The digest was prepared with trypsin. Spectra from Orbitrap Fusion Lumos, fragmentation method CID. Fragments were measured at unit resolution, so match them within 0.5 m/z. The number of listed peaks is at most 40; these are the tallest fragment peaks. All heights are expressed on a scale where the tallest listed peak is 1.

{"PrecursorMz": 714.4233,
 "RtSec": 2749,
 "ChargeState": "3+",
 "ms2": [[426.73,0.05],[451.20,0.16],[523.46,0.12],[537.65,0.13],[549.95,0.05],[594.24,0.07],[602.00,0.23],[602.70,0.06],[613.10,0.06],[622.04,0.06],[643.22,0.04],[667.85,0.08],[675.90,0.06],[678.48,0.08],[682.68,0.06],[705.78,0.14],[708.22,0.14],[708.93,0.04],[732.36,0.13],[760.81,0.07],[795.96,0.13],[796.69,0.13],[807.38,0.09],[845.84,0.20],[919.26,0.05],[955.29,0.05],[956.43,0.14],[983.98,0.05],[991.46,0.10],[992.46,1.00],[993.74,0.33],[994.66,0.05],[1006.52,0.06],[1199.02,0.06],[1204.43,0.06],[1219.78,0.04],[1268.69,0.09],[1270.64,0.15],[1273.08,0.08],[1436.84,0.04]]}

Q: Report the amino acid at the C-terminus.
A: Lysine (K).

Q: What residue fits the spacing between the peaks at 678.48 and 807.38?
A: Gap: 128.90 | Match: glutamate (E) | Residue mass: 129.04

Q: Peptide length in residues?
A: It has 11 residues.

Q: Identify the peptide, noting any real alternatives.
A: [TMTpro]-SK[TMTpro]LHEMEGAVK[TMTpro] (confidence 99%)

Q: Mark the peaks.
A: 451.20: y1; 678.48: y4; 807.38: y5; 1204.43: y8; 537.65: b4++; 667.85: b6++; 732.36: b7++; 760.81: b8++; 796.69: b9++; 845.84: b10++

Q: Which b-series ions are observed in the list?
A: b4, b6, b7, b8, b9 and b10.

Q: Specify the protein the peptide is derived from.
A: Myosin-11 (MYH11, P35749), residues 1799 to 1809.

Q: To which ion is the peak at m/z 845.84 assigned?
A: The ion at m/z 845.84 is b10++, corresponding to the first 10 residues (SKLHEMEGAV), charge 2+.

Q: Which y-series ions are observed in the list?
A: y1, y4, y5 and y8.